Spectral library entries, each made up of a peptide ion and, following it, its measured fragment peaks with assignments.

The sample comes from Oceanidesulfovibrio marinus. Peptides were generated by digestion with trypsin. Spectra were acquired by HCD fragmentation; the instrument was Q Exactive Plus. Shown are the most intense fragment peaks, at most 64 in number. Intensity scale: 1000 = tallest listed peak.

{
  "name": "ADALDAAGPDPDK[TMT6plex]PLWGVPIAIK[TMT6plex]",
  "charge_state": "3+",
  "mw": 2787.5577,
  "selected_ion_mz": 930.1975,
  "mz": [1516.783, 1403.696, 1187.622, 1186.622, 1116.661, 1081.142, 1052.631, 1032.493, 1013.528, 985.532, 946.591, 926.623, 921.009, 909.133, 908.801, 902.143, 901.808, 900.443, 897.999, 896.999, 887.474, 859.490, 840.550, 837.776, 836.968, 836.467, 803.391, 770.533, 730.928, 730.427, 672.413, 643.433, 628.293, 614.326, 570.346, 560.396, 557.256, 489.359, 486.219, 468.209, 460.234, 459.240, 456.338, 450.725, 444.171, 386.214, 385.770, 376.275, 371.192, 343.254, 329.145, 315.259, 300.155, 258.108, 230.170, 230.113, 211.144, 187.071, 183.149, 175.119, 159.091, 110.071, 103.337, 103.332],
  "relInt": [131, 79, 146, 83, 111, 235, 115, 133, 311, 109, 391, 135, 100, 217, 73, 397, 180, 80, 980, 182, 216, 167, 177, 76, 378, 318, 479, 1000, 130, 111, 142, 195, 81, 119, 96, 285, 112, 194, 107, 92, 72, 179, 140, 74, 103, 204, 121, 562, 91, 262, 82, 72, 145, 397, 538, 134, 116, 105, 200, 173, 77, 130, 83, 87],
  "label": ["", "", "", "", "y17++", "y16++", "y15++", "", "", "", "y13++", "y7", "", "", "", "", "", "", "", "", "", "", "y11++", "", "", "", "", "y5", "", "", "", "", "b7", "", "int PDK[TMT6plex]", "y3", "b6", "y2", "b5", "b5-H2O", "", "", "", "", "", "", "y5++", "y1", "b4", "", "", "", "int DAL", "b3", "tag ion", "a3", "", "b2", "", "", "imm W", "", "", ""]
}
Confidence: 99%